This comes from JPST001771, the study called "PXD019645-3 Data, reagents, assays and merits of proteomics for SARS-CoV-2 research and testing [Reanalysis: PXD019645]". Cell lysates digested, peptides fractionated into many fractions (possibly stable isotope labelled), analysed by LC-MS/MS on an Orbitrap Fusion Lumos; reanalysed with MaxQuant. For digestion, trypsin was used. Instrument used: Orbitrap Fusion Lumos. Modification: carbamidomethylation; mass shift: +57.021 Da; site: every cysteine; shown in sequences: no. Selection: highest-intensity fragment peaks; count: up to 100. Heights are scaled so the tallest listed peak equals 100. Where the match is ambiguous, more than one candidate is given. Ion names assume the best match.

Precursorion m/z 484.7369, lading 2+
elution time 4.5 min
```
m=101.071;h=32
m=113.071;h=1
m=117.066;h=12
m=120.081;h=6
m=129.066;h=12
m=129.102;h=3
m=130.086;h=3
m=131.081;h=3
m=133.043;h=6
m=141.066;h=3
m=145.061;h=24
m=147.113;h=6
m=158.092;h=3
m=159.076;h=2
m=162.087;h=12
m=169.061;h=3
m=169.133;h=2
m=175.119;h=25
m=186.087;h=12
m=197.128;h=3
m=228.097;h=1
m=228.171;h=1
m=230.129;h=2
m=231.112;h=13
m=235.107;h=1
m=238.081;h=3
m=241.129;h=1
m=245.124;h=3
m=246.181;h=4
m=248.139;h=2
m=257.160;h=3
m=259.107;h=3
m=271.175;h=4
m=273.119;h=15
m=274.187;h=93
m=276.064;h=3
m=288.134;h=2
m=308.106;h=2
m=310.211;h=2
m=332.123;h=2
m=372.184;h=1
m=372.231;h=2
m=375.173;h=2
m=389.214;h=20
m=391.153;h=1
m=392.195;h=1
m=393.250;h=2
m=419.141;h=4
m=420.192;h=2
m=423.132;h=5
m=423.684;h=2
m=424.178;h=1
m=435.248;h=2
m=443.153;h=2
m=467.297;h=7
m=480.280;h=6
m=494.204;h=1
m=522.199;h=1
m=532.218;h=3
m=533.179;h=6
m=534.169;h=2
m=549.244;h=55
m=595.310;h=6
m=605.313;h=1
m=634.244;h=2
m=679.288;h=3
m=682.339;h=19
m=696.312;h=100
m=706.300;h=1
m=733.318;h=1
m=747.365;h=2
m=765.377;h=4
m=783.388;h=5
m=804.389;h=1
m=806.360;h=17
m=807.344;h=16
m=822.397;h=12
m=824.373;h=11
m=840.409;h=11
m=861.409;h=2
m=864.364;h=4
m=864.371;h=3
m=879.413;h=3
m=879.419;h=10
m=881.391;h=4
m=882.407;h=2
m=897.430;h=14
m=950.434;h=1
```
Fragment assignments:
mz,ion
147.113,y1
246.181,y2
393.250,y3
480.280,y4
595.310,y5
682.339,y6
783.388,y7
392.195,y7++
840.409,y8
897.430,y9
129.066,b2
186.087,b3
129.102,y1-H2O
130.086,y1-NH3
228.171,y2-H2O
765.377,y7-H2O
822.397,y8-H2O
879.419,y9-H2O
101.071,a2
158.092,a3
120.081,F immonium
Best candidate: AGGTSDSFVK (high)
Modifications: none
Chemical formula: C41H65N11O16
Error: -1.9 ppm
Share of listed intensity explained: 24%
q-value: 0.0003